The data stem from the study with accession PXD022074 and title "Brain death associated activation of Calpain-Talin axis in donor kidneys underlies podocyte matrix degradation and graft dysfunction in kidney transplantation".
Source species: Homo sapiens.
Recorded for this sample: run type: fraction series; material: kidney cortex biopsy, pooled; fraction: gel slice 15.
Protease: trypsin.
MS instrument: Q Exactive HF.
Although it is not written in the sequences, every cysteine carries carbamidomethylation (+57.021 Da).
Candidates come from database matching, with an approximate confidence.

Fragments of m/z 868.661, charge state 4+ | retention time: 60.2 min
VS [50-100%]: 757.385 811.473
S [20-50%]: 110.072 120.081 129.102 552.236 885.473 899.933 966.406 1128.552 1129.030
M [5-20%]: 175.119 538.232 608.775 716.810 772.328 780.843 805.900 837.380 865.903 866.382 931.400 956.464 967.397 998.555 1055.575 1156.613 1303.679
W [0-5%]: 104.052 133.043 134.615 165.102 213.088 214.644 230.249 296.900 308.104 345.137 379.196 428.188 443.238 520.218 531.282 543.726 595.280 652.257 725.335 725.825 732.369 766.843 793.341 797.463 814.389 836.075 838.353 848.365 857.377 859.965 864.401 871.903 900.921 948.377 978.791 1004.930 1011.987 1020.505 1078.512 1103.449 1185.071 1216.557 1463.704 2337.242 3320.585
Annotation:
mz,ion
175.12,y1 +R
531.28,y4 +QVE
757.39,y6 +PE
379.20,y6++
885.47,y7 +K
443.24,y7++
998.56,y8 +L
1055.58,y9 +G
1156.61,y10 +T
1303.68,y11 +F
1463.70,y12 +C
732.37,y12++
805.90,y13++ +F
899.93,y15++ +GM
956.46,y16++ +I
1020.51,y17++ +Q
1128.55,y19++ +TD
1185.07,y20++ +I
836.08,y21+++ +H
978.79,y24+++ +NWQ
213.09,b2 +(+26)-EG
538.23,b5 +STH
652.26,b6 +N
838.35,b7 +W
966.41,b8 +Q
1103.45,b9 +H
552.24,b9++
1216.56,b10 +I
608.78,b10++
716.81,b12++ +TD
780.84,b13++ +Q
837.38,b14++ +I
865.90,b15++ +G
931.40,b16++ +M
1004.93,b17++ +F
1011.99,y17-NH3++
520.22,b5-H2O
948.38,b8-H2O
543.73,b9-NH3++
772.33,b13-NH3++
857.38,b15-NH3++
864.40,parent-NH3++++
308.10,int(FC)
345.14,int(TDQ)
104.05,imm(M)
110.07,imm(H)
120.08,imm(F)
133.04,imm(C(cam))
Peptide: (+26)-EGSTHNWQHITDQIGMFCFTGLKPEQVER [0.85]
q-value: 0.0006
Taxon: Homo sapiens
Order taken from the database: E1-G2, S3-H5, T11-D12, P24-E25, Q26-E28